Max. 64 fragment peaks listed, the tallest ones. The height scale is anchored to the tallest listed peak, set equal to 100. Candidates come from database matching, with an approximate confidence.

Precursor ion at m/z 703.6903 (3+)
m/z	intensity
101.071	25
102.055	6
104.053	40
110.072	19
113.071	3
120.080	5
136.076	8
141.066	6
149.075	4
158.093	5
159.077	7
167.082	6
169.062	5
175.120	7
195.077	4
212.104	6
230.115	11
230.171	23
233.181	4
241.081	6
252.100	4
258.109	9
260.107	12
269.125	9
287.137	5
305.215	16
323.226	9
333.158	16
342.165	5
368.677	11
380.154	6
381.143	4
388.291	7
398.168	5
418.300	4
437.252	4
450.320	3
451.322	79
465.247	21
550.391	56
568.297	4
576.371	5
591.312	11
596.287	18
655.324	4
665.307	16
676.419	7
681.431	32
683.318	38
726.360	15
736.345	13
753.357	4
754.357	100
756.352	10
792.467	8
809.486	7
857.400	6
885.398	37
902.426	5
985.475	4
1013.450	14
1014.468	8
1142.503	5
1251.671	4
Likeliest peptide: (+304.21)-C(+57.02)MSAMQEGTQMVK(+304.21)
Confidence: very strong
Competing matches: none
Modified residues: a TMTpro tag on the N-terminus, carbamidomethylation on C1 and a TMTpro tag on K13; Elemental formula: C74[13C]14H151N19[15N]4O27S4; Monoisotopic mass: 2108.0384 Da; Precursor mass error: +5.1 ppm; Backbone bonds with an ion: 11 of 12; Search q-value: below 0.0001; Organism: Mus musculus; Precursor neutral mass: 2108.049 Da; Order taken from the database: G8-T9
Peak assignments: y1 451.322, y2 550.391, y3 681.431, y4 809.486, b1 465.247, b2 596.287, b3 683.318, b4 754.357, b5 885.398, b6 1013.450, b7 1142.503, y4-NH3 792.467, b3-H2O 665.307, b4-H2O 736.345, a1 437.252, a2 568.297, a3 655.324, a4 726.360, a5 857.400, internal SA-H2O 141.066, internal SA 159.077, internal TQ-H2O 212.104, internal TQ 230.115, internal QE 258.109, internal MQ 260.107, internal GTQ-H2O 269.125, internal GTQ 287.137, imm. Q 101.071, imm. E 102.055, imm. M 104.053, cleaved tag 305.215

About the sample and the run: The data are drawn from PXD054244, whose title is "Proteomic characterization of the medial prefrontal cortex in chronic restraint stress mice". Sample origin: Mus musculus. Enzyme: trypsin. Instrument of acquisition: Orbitrap Fusion Lumos.